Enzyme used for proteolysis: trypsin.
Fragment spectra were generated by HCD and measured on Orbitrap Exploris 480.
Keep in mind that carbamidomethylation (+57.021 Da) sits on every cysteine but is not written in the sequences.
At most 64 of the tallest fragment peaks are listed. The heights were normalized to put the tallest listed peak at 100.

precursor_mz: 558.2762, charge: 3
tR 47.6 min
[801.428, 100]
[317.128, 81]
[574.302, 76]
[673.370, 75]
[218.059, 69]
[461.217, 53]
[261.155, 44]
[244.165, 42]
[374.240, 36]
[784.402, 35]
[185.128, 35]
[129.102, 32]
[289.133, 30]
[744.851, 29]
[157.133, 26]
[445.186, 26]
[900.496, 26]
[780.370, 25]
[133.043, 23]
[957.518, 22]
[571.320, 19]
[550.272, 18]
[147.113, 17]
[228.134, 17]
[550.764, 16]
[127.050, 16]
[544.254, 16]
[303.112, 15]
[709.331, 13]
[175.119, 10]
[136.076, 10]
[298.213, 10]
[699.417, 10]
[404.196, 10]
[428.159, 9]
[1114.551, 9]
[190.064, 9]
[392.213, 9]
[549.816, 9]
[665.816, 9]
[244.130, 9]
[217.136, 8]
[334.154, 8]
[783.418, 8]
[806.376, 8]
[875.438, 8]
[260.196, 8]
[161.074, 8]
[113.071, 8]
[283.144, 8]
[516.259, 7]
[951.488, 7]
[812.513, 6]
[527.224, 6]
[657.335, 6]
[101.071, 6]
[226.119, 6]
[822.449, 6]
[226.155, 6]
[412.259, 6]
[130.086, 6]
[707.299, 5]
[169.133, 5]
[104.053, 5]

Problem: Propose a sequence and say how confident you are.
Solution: IAASSEYENYRELK
ID confidence: very high, 99%

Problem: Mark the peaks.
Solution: 129.102 (y1-H2O), 130.086 (y1-NH3), 136.076 (Imm-Y), 147.113 (y1), 157.133 (a2), 185.128 (b2), 260.196 (y2), 665.816 (y10++), 709.331 (y11++), 744.851 (y12++), 780.370 (y13++), 822.449 (y6), 951.488 (y7), 1114.551 (y8)

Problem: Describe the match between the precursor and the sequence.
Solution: Calculation gives m/z 558.2774, hence an error of -2.2 ppm.

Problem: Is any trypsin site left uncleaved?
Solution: The sequence shows 1: after R11.